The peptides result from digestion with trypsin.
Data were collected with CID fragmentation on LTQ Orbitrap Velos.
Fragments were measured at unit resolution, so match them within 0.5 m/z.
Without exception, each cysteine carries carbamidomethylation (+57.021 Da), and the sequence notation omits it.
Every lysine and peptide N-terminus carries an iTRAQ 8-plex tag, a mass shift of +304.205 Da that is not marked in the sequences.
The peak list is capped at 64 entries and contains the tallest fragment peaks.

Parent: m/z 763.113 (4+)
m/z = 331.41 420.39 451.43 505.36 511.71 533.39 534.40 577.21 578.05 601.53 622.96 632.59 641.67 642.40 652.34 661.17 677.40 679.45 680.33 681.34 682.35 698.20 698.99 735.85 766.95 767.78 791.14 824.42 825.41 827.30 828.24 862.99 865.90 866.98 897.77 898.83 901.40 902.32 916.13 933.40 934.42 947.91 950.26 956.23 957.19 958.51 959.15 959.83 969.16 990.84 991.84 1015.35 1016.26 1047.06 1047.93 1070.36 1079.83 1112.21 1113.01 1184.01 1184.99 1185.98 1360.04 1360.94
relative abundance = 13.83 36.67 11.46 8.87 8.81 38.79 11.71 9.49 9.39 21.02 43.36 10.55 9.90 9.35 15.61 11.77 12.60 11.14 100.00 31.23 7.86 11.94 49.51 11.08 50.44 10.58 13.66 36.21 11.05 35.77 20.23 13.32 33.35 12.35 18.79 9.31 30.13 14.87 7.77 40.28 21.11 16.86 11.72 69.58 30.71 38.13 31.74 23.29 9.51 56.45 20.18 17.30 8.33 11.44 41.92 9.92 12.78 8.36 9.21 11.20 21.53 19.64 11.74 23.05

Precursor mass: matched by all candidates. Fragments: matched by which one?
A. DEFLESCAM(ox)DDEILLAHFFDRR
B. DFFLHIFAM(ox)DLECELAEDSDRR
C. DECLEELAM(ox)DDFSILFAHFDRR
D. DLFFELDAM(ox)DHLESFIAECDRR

(D)

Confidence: 99%
Peak assignments:
- b3, 680.33
- y16++, 990.84
- y12++, 766.95
- y15+++, 622.96
- y17++, 1047.93
- y15++, 933.40
- b2, 533.39
- b1, 420.39
- y13++, 824.42
- b4, 827.30
- b21+++, 959.15
- b3 M+1, 681.34
- y14++, 897.77
- a3, 652.34
- y2, 331.41
- y11++, 698.20
- y16+++, 661.17
- b20++, 1360.04
- b2 M+1, 534.40
- a2, 505.36
- y12+++, 511.71
- y18++, 1112.21